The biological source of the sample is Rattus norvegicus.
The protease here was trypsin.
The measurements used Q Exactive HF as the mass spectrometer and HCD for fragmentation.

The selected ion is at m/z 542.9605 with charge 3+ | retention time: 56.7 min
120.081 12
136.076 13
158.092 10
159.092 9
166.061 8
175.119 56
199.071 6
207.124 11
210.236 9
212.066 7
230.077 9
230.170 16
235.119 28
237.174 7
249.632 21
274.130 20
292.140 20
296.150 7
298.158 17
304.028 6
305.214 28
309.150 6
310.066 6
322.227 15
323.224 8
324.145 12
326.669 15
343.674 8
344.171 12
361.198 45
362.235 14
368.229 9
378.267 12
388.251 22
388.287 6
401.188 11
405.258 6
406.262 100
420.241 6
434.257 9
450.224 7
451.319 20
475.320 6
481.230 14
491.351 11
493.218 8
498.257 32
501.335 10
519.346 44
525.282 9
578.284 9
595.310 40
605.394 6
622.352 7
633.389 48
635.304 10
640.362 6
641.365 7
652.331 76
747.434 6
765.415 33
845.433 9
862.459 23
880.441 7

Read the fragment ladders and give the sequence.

A precursor at m/z 542.9605 with charge 3+ means a neutral mass of 1625.860 Da.

y ions in order from the C-terminus, measured from water plus a proton (19.018):
y1 175.119: +156.101 = R
y2 361.198: +186.079 = W
y3 498.257: +137.059 = H
y4 595.310: +97.053 = P
y5 652.331: +57.021 = G
y6 765.415: +113.084 = L/I
y7 880.441: +115.026 = D
Last y ion to whole peptide (MH+): 746.43 = a gap (residues unknown)

The b ladder begins at 1.007 (a proton) and is read from the N-terminus:
b1 406.262: +405.255 = T with the terminal +304.21
b2 519.346: +113.084 = L/I
b3 633.389: +114.043 = N
b4 747.434: +114.045 = N
b5 862.459: +115.025 = D

With a calculated mass of 1625.860 Da, [+304.2071]-TLNNDLGPHWR is the matched peptide. Note that the steps do not separate L from I.

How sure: 99%
Peak annotations: 158.09 y1-NH3, 159.09 imm W, 175.12 y1, 207.12 int PH-CO, 230.08 int ND, 235.12 int PH, 249.63 y3^2, 292.14 int GPH, 296.15 int HW-CO, 298.16 y4^2, 305.21 cleaved tag, 324.15 int HW, 326.67 y5^2, 344.17 y2-NH3, 361.20 y2, 378.27 a1, 406.26 b1, 481.23 y3-NH3, 491.35 a2, 498.26 y3, 501.34 b2-H2O, 519.35 b2, 578.28 y4-NH3, 595.31 y4, 605.39 a3, 633.39 b3, 635.30 y5-NH3, 652.33 y5, 747.43 b4, 765.42 y6, 845.43 b5-NH3, 862.46 b5, 880.44 y7